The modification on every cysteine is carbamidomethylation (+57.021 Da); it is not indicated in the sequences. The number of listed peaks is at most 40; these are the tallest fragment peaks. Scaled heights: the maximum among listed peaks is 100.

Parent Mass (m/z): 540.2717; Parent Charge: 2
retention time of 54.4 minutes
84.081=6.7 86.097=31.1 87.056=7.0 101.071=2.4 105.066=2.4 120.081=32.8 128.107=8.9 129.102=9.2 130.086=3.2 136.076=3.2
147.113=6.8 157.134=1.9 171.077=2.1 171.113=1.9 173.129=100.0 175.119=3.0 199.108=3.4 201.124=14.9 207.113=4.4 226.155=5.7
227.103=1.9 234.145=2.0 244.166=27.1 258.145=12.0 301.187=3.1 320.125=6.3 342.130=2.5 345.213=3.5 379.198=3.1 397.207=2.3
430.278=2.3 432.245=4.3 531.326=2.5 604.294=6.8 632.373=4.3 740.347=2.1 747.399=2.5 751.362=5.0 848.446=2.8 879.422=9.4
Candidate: SIGAFGDSTPK (confident)
Mods: none; Monoisotopic mass: 1078.5295 Da; Intensity explained: 81%; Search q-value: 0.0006; Source protein: Uncharacterized epimerase/dehydratase SAV0553 (SAV0553, Q99W56); Protein positions: 117-127; Species: Staphylococcus aureus; Precursor neutral mass: 1078.529 Da; Cleavage: one end was not made by the enzyme; Order not fixed by the main ion series: S1-I2, G6-D7
Peak identities:
m/z 173.13: a2
m/z 120.08: imm. F
m/z 86.10: imm. L/I
m/z 244.17: y2
m/z 201.12: b2
m/z 258.15: b3
m/z 879.42: y9
m/z 129.10: y1-H2O
m/z 147.11: y1
m/z 604.29: y6
m/z 84.08: imm. K-NH3
m/z 320.13: int. FGD
m/z 226.16: y2-H2O
m/z 751.36: y7
m/z 432.25: y4
m/z 345.21: y3
m/z 199.11: int. TP
m/z 130.09: y1-NH3
m/z 171.11: int. IG

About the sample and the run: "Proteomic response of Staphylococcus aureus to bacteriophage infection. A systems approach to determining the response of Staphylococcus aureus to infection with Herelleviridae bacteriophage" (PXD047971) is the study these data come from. Biological source: Staphylococcus aureus. Conditions of this sample: strain: SA191REV (sequence type 239); material: cells; medium: LB. Digestion: trypsin. MS/MS acquired on Q Exactive HF.